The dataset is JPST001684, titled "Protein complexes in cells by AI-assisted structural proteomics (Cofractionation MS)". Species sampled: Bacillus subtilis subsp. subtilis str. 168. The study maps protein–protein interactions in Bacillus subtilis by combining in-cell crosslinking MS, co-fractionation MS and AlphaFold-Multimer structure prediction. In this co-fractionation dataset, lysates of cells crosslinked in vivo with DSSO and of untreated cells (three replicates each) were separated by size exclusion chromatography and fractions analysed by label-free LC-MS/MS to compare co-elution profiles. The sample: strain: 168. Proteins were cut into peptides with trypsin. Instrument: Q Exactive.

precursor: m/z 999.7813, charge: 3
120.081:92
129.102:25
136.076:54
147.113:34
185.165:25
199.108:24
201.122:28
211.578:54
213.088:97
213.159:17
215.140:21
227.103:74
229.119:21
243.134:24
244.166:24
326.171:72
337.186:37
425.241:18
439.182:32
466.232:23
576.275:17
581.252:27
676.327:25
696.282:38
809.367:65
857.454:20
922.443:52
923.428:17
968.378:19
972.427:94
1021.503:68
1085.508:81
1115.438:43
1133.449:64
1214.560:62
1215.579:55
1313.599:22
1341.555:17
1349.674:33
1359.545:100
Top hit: EGSDDYRYFPEPDLVELYIDDEW[+3.9949]K (40%)
Assigned peaks:
120.081:92 immonium F
129.102:25 y1-H2O
136.076:54 immonium Y
147.113:34 y1
185.165:25 int LV-CO
199.108:24 int PE-CO
201.122:28 int DL-CO
211.578:54 none
213.088:97 int PD
213.159:17 int LV
215.140:21 int EL-CO
227.103:74 int PE
229.119:21 int DL
243.134:24 int EL
244.166:24 none
326.171:72 int PDL
337.186:37 y2
425.241:18 int PDLV
439.182:32 int PEPD
466.232:23 y3
576.275:17 none
581.252:27 y4
676.327:25 none
696.282:38 y5
809.367:65 y6
857.454:20 none
922.443:52 none
923.428:17 none
968.378:19 b8-H2O
972.427:94 y7
1021.503:68 none
1085.508:81 y8
1115.438:43 b9-H2O
1133.449:64 b9
1214.560:62 y9
1215.579:55 none
1313.599:22 none
1341.555:17 none
1349.674:33 none
1359.545:100 b11